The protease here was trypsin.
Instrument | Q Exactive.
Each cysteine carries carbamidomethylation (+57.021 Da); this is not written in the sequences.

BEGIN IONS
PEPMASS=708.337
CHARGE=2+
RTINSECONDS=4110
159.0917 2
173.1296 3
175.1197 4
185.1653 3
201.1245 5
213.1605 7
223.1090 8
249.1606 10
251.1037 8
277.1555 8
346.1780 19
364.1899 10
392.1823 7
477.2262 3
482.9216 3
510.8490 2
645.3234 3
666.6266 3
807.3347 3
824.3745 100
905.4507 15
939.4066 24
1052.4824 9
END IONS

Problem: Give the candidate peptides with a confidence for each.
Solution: LSYLDPSYCAAR (confidence 99%)

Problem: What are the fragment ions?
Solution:
ion	m/z
a2	173.13
y1	175.12
b2	201.12
int(SY-CO)	223.11
int(YL-CO)	249.16
int(SY)	251.10
int(YL)	277.16
b3-H2O	346.18
b3	364.19
int(YLD)	392.18
y4	477.23
y7	824.37
y8	939.41
y9	1052.48

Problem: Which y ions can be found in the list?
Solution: y1, y4, y7, y8 and y9.

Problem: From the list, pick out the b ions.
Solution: b2 and b3.

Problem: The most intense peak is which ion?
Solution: The ion y7 gives the peak at m/z 824.3745; it corresponds to the last 7 residues (PSYCAAR), charge 1+.